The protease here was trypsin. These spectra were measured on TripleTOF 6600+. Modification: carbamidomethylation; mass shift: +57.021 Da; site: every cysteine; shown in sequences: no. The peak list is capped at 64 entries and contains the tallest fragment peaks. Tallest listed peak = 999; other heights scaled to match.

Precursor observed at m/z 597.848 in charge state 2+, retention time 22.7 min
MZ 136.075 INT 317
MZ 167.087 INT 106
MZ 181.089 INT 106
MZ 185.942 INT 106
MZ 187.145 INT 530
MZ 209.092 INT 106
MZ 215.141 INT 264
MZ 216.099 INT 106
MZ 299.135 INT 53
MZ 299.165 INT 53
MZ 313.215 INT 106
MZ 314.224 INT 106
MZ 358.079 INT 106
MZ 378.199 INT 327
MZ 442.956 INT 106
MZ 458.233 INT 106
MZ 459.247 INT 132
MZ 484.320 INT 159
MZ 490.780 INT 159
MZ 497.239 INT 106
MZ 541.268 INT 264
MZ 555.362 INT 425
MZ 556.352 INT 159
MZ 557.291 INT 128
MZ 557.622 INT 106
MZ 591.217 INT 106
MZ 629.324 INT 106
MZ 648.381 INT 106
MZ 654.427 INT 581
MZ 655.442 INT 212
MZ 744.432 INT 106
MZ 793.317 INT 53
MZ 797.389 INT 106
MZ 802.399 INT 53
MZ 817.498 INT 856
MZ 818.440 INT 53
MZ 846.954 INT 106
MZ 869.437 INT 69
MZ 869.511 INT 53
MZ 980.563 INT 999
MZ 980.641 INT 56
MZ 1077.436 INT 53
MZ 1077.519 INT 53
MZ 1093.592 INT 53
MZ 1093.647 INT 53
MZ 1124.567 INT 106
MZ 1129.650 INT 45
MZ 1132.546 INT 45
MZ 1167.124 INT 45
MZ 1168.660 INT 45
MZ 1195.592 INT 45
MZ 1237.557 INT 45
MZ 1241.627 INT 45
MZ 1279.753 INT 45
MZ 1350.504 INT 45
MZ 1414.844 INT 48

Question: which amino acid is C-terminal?
The residue is arginine (R).

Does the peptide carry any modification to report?
None.

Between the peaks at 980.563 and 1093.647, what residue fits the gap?
The gap amounts to 113.084; the matching residue is leucine or isoleucine (L/I) at residue mass 113.084.

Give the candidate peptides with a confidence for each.
TIYYVAPVIR, 0.99

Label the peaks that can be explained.
136.075 -> Y immonium, 187.145 -> a2, 215.141 -> b2, 378.199 -> b3, 484.320 -> y4, 490.780 -> y8²⁺, 497.239 -> internal YYVA, 541.268 -> b4, 555.362 -> y5, 654.427 -> y6, 817.498 -> y7, 980.563 -> y8, 1093.647 -> y9

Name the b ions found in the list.
b2, b3 and b4.